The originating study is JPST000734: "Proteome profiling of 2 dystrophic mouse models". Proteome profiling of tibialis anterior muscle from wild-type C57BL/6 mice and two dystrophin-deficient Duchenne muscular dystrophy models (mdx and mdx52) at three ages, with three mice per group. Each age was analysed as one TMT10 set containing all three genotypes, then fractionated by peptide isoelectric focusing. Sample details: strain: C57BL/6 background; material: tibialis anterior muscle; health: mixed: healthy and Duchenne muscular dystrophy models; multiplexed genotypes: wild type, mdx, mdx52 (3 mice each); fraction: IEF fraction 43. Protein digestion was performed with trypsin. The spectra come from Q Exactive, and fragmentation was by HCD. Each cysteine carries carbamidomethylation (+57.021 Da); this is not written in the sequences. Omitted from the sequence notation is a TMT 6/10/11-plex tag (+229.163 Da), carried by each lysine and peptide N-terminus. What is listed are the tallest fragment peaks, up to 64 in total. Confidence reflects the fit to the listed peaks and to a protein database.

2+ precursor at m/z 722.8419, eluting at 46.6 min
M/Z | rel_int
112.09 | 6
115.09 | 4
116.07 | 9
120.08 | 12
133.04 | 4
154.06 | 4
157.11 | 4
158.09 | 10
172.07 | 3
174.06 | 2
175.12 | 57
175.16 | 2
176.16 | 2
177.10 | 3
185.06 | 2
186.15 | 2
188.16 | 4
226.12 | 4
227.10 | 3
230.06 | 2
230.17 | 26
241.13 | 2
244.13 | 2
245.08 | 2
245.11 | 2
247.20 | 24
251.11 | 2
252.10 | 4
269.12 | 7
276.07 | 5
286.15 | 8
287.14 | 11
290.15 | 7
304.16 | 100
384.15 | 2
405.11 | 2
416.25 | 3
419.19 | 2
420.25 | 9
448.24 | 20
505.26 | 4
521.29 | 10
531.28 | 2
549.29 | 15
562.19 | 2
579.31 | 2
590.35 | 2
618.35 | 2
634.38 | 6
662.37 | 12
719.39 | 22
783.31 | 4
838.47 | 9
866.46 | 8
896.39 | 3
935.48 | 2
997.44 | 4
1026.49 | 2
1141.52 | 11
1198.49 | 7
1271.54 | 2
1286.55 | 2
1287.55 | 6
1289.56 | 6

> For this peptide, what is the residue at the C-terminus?
Arginine (R).

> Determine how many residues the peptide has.
Its length is 9 residues.

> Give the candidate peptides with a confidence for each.
W[Dioxidation]TLGFCDER (confidence 90%)

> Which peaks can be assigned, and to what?
175.12 is y1, 304.16 is y2, 419.19 is y3, 783.31 is y6, 896.39 is y7, 997.44 is y8, 448.24 is b1, 549.29 is b2, 662.37 is b3, 719.39 is b4, 866.46 is b5, 1026.49 is b6, 1141.52 is b7, 157.11 is y1-H2O, 158.09 is y1-NH3, 286.15 is y2-H2O, 287.14 is y2-NH3, 562.19 is y4-NH3, 531.28 is b2-H2O, 420.25 is a1, 521.29 is a2, 634.38 is a3, 838.47 is a5, 245.08 is int DE, 276.07 is int CD, 405.11 is int CDE, 112.09 is imm. R-NH3, 120.08 is imm. F, 133.04 is imm. C(cam), 230.17 is tag ion

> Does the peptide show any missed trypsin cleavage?
No.

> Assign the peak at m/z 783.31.
mz=783.31; ion=y6; description=the last 6 residues (GFCDER), charge 1+

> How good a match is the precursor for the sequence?
Calculation gives m/z 722.8401, hence an error of +2.6 ppm.

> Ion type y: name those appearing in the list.
y1, y2, y3, y6, y7 and y8.